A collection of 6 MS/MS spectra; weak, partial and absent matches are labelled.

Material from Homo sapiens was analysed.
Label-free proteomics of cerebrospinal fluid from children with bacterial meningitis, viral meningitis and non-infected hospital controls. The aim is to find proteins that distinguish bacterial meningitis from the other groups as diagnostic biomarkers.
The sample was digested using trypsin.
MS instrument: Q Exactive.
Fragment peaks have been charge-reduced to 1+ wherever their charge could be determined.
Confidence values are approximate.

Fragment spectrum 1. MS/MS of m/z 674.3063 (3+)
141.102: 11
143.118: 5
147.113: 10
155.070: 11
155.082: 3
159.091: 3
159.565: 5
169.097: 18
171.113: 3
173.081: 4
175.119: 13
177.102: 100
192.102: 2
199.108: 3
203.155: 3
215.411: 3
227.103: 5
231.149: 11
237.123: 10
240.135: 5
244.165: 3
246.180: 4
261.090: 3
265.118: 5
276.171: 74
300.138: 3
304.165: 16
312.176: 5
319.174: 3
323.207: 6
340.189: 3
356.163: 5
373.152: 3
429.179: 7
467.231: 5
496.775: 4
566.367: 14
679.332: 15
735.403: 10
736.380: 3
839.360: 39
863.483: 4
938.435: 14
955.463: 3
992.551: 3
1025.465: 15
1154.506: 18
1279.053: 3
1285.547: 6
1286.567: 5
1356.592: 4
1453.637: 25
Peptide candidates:
#1 [+57.0215]-FVYTPAMESVC[+57.0215]GYFHR [70%]
#2 anything else [30%]
Peak identities: y1 = 175.119 | y2 = 312.176 | y5 = 679.332 | y6 = 839.360 | y7 = 938.435 | y8 = 1025.465 | y9 = 1154.506 | y10 = 1285.547 | y11 = 1356.592 | y12 = 1453.637 | b2 = 304.165 | b3 = 467.231 | b6 = 736.380 | a1 = 177.102 | a2 = 276.171 | internal PA-CO = 141.102 | internal PA = 169.097 | internal TP-CO = 171.113 | internal TP = 199.108 | internal YT-CO = 237.123 | internal ME = 261.090 | internal YT = 265.118 | internal PAM = 300.138 | internal PAME = 429.179

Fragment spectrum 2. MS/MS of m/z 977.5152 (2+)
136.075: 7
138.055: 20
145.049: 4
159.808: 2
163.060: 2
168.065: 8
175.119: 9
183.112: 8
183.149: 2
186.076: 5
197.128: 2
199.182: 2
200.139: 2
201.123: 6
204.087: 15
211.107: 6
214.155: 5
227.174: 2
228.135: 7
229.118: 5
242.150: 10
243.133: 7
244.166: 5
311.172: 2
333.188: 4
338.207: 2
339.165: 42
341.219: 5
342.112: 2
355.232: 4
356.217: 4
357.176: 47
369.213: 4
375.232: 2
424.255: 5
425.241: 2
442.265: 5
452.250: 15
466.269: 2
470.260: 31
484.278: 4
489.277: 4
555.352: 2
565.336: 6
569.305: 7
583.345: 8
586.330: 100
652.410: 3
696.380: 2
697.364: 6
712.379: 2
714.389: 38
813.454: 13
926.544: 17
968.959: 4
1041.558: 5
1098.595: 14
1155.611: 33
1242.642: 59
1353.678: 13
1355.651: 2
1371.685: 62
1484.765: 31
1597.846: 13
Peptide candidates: none found

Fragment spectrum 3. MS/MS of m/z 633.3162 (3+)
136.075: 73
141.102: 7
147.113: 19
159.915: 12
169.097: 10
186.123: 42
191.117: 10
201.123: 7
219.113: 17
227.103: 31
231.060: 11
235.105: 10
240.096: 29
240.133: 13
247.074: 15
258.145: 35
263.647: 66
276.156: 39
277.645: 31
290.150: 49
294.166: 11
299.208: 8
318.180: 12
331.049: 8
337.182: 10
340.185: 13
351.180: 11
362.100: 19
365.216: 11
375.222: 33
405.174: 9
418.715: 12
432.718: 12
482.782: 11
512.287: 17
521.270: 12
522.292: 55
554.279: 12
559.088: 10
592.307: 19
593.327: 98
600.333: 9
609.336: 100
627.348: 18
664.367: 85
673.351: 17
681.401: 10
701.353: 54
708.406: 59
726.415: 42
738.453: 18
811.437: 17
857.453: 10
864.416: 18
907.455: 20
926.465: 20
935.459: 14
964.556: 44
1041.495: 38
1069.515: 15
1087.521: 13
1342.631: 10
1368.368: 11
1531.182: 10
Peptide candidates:
#1 EQLK[+57.0215]AVMDDFAAFVEK [60%]
#2 [+57.0215]-EQLKAVMDDFAAFVEK [5%]
#3 anything else [35%]
Peak identities, taking the likeliest candidate: y1 = 147.113 | y2 = 276.156 | y3 = 375.222 | y4 = 522.292 | y5 = 593.327 | y6 = 664.367 | y7 = 811.437 | y8 = 926.465 | y9 = 1041.495 | y12 = 1342.631 | b5 = 627.348 | b6 = 726.415 | b7 = 857.453 | b9 = 1087.521 | y2-H2O = 258.145 | b2-H2O = 240.096 | b5-H2O = 609.336 | b6-H2O = 708.406 | b9-H2O = 1069.515 | internal FA-CO = 191.117 | internal FA = 219.113 | internal DD = 231.060 | internal MD = 247.074 | internal FAA = 290.150 | internal LK[+57.0215] = 299.208 | internal AFV = 318.180 | internal MDD = 362.100

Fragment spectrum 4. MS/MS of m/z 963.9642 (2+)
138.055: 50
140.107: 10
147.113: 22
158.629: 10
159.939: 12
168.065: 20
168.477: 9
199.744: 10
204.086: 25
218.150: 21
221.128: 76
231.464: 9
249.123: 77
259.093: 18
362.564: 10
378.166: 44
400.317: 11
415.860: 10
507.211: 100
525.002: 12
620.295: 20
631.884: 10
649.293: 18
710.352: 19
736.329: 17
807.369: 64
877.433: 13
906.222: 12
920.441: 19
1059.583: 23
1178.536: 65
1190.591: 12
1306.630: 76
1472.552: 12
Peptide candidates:
#1 TFEEIKEEIASC[+57.0215]GDVAK via the M+1 peak [99%]
Modifications: carbamidomethylation on C12
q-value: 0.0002
Protein match: Carboxypeptidase Q (CPQ, Q9Y646)
Peak identities: y1 = 147.113 | y2 = 218.150 | y6 = 649.293 | y7 = 736.329 | y8 = 807.369 | y9 = 920.441 | y11 = 1178.536 | y12 = 1306.630 | y13++ = 710.352 | b2 = 249.123 | b3 = 378.166 | b4 = 507.211 | b5 = 620.295 | b7 = 877.433 | b10 = 1190.591 | a2 = 221.128 | internal EE = 259.093

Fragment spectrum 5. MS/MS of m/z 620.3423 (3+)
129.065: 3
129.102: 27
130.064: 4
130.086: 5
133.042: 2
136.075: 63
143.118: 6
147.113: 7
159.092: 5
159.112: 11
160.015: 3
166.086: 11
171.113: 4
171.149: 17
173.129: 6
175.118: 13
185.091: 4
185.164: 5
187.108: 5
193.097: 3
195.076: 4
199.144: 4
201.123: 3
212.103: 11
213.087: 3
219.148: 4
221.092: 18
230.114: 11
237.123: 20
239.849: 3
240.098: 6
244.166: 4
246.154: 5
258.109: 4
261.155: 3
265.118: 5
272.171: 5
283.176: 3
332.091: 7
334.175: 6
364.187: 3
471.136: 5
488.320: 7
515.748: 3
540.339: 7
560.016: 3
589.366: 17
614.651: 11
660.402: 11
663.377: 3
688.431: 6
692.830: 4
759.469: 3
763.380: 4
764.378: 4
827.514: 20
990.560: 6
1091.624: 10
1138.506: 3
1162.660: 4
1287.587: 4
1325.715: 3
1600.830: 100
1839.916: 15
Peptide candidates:
#1 YGLVTYATYPK[+57.0215]IWVK [70%]
#2 anything else [30%]
Peak identities: y1 = 147.113 | y6 = 827.514 | y8 = 1091.624 | y9 = 1162.660 | y10 = 1325.715 | b2 = 221.092 | b3 = 334.175 | y1-H2O = 129.102 | y1-NH3 = 130.086 | a2 = 193.097 | internal VTY = 364.187 | imm. Y = 136.075 | imm. W = 159.092

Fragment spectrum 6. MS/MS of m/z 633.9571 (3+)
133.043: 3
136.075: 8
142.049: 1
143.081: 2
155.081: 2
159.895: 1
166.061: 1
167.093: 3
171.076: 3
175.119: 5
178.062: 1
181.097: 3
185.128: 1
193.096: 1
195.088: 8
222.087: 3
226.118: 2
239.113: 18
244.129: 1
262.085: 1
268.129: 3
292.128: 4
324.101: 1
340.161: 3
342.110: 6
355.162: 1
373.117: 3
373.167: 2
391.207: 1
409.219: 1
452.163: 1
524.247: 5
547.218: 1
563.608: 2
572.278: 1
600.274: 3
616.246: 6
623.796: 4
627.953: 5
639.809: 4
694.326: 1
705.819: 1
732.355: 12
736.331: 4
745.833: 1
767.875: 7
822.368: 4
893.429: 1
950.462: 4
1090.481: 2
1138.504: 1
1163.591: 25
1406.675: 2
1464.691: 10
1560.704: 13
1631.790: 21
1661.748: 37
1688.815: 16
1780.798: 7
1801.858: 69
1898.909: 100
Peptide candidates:
#1 THTAQDRPPAEGDDRFS [85%]
#2 anything else [15%]
Modifications: none
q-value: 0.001
Protein match: Receptor-type tyrosine-protein phosphatase N2 (PTPRN2, Q92932)
Peak identities: y3 = 409.219 | y4 = 524.247 | y10 = 1090.481 | y11++ = 623.796 | y14 = 1560.704 | y15 = 1661.748 | y16+++ = 600.274 | b2 = 239.113 | b3 = 340.161 | y3-H2O = 391.207 | y13-H2O++ = 736.331 | y15-H2O++ = 822.368 | y16-H2O = 1780.798 | parent-H2O+++ = 627.953 | internal PAEG = 355.162